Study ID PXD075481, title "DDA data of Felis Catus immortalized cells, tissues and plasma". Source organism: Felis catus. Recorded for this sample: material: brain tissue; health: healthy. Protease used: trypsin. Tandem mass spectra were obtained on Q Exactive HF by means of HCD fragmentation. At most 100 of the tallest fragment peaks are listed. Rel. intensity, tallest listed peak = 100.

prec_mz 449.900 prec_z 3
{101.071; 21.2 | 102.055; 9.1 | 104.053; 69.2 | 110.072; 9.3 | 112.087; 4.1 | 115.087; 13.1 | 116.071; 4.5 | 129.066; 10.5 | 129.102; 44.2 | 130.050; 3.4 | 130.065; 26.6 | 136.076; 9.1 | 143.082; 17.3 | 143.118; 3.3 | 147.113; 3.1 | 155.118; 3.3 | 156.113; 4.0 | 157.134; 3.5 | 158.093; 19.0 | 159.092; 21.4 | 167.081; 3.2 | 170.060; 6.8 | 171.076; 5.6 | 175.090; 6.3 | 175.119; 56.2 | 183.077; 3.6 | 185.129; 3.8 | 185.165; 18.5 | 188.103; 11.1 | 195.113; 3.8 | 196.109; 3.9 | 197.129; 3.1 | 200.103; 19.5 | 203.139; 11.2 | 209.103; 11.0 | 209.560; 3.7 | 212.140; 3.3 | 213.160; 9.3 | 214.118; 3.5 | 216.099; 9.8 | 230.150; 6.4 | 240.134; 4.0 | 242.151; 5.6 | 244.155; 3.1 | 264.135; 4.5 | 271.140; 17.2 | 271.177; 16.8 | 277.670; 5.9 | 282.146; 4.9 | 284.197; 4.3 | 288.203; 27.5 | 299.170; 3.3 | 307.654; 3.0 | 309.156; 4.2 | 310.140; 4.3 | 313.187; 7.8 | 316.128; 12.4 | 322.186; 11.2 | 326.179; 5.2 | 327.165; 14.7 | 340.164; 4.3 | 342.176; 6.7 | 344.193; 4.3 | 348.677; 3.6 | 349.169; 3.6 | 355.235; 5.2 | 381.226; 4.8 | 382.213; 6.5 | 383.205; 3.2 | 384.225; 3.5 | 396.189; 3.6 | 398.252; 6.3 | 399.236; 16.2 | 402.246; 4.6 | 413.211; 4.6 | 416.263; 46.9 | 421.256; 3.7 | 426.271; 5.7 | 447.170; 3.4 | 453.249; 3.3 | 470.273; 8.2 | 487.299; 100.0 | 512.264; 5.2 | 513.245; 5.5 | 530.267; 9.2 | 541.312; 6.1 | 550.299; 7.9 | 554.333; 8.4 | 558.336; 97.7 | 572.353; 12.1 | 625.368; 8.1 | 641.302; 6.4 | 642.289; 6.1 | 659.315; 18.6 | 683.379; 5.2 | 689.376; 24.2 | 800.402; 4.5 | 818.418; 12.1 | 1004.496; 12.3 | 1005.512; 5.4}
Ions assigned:
175.119  y1 +R
288.203  y2 +L
416.263  y3 +Q
487.299  y4 +A
244.155  y4++
558.336  y5 +A
689.376  y6 +M
818.418  y7 +E
1004.496  y8 +W
216.099  b2 +NT
344.193  b3 +K
530.267  b4 +W
659.315  b5 +E
158.093  y1-NH3
271.177  y2-NH3
398.252  y3-H2O
399.236  y3-NH3
470.273  y4-NH3
541.312  y5-NH3
800.402  y7-H2O
326.179  b3-H2O
327.165  b3-NH3
512.264  b4-H2O
513.245  b4-NH3
641.302  b5-H2O
642.289  b5-NH3
188.103  a2
115.087  int AA-CO
143.082  int AA
200.103  int AQ
212.140  int TK-H2O
230.150  int TK
242.151  int QL
271.140  int AAQ
313.187  int AQL
316.128  int WE
384.225  int AAQL
447.170  int WEM
101.071  Q immonium
102.055  E immonium
104.053  M immonium
112.087  R-NH3 immonium
159.092  W immonium
Candidate: NTKWEMAAQLR
Confidence in the match: firm
Modified residues: none
Calculated monoisotopic mass: 1346.6765 Da
Matched intensity: 67%
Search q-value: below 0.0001
Observed mass: 1346.678 Da
Order taken from the database: N1-T2